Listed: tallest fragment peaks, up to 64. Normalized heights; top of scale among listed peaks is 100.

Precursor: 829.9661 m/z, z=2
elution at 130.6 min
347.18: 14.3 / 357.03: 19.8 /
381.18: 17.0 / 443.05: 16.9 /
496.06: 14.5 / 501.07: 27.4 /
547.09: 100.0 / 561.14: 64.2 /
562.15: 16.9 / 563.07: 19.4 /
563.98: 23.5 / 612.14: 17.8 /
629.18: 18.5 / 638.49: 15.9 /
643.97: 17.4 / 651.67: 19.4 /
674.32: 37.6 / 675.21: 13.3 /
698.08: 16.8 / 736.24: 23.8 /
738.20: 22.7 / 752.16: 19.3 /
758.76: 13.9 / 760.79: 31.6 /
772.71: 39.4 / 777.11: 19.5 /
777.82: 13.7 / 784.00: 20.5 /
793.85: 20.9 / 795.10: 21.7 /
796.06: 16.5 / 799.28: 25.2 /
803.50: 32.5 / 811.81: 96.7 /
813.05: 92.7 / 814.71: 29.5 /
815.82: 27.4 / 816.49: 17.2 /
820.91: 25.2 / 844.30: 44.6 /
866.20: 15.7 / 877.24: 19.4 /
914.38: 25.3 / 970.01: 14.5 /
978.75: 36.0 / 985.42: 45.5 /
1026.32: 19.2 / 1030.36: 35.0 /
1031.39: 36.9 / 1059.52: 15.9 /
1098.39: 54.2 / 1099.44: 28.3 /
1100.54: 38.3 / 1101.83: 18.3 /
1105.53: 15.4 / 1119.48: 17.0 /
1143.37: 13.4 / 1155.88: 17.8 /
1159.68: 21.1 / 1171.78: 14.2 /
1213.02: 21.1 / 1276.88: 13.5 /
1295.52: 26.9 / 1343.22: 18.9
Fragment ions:
y3 +GDR	347.18
y5 +TI	561.14
y6 +L	674.32
y8 +GL	844.30
y10 +VS	1030.36
y11 +I	1143.37
y15^2	772.71
b6	629.18
b10	985.42
b11 +L	1098.39
y4-17	443.05
y9-17	914.38
parent-18^2	820.91
y5 iso1	562.15
y6 iso1	675.21
b11 iso1	1099.44
Interpretation: DLISSIVSGLLTIGDR
Assignment confidence: very likely
Alternative assignments: none close
PTMs: none
Formula: C72H127N19O25
Precursor error: -4.5 ppm
Matched intensity: 29%
Backbone bonds with an ion: 7 of 15
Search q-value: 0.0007
Protein match: ATP-citrate synthase (PIBRA_LOCUS10658, A0A9P0XDP6)
Protein positions: 908-923
Neutral mass: 1657.918 Da
Stretches of unproven order: L2-S5, V7-S8, G9-L10, T12-I13, G14-R16

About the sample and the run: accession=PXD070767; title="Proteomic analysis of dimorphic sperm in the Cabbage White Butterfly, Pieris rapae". The sample was taken from Pieris rapae rapae. Experimental condition: health: wild-caught adult male. Protein cleavage by trypsin. Acquisition details: instrument Orbitrap Fusion Lumos, fragmentation CID. Fragments were measured at unit resolution, so match them within 0.5 m/z.